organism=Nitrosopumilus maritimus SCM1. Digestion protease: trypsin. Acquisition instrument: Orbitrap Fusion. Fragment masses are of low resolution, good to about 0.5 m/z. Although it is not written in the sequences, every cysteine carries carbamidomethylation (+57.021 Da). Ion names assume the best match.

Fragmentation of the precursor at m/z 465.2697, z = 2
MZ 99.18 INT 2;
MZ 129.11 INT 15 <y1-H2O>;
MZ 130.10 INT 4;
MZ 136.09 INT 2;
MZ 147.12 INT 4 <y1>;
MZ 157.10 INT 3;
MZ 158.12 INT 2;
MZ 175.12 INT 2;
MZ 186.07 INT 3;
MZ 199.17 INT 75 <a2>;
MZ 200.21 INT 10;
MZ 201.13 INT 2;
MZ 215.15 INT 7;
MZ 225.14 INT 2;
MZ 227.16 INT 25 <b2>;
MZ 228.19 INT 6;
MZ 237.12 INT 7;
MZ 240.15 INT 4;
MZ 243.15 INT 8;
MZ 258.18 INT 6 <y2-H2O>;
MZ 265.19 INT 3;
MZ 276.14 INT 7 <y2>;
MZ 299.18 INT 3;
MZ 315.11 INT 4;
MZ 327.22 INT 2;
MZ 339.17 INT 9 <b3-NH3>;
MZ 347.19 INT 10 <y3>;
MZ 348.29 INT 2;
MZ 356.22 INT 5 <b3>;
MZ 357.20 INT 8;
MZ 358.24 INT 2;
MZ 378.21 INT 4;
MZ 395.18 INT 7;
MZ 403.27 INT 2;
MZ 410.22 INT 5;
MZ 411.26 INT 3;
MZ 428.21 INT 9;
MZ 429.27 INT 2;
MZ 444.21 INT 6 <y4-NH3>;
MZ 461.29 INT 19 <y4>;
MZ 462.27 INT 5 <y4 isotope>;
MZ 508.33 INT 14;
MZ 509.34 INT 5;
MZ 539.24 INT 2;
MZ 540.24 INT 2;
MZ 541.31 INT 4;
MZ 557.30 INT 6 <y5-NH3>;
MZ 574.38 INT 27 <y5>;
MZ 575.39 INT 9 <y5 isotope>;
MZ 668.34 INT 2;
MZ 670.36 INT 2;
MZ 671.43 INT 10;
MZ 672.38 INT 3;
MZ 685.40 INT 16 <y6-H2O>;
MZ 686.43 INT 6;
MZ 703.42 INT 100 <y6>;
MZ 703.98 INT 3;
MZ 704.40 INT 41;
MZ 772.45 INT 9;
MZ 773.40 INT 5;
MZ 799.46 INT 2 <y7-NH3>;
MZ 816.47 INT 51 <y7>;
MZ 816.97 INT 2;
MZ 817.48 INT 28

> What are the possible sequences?
ILEINAEK
Match confidence: 99%

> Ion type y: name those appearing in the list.
y1, y2, y3, y4, y5, y6 and y7.